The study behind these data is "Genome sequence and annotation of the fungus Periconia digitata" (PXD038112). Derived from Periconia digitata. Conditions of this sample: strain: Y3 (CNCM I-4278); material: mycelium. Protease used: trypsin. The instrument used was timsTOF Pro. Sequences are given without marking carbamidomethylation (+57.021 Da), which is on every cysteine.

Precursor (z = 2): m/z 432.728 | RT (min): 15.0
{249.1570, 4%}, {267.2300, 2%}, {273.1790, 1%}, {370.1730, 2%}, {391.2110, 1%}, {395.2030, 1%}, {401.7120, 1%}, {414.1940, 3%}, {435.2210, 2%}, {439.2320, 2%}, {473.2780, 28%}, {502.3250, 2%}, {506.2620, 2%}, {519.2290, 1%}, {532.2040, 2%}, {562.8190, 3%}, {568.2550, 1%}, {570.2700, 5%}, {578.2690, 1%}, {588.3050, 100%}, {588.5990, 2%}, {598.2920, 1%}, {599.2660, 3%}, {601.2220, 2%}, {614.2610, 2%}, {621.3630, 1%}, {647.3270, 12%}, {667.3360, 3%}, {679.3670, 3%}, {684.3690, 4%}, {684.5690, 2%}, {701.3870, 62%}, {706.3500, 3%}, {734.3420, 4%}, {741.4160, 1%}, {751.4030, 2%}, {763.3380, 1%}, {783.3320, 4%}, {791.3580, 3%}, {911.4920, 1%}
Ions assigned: 249.1570 a2, 473.2780 y4, 588.3050 y5, 684.3690 y6-NH3, 701.3870 y6
Proposed peptide: YLDNAIR (prob. 0.70); or something else (prob. 0.30)
Precursor neutral mass: 863.441 Da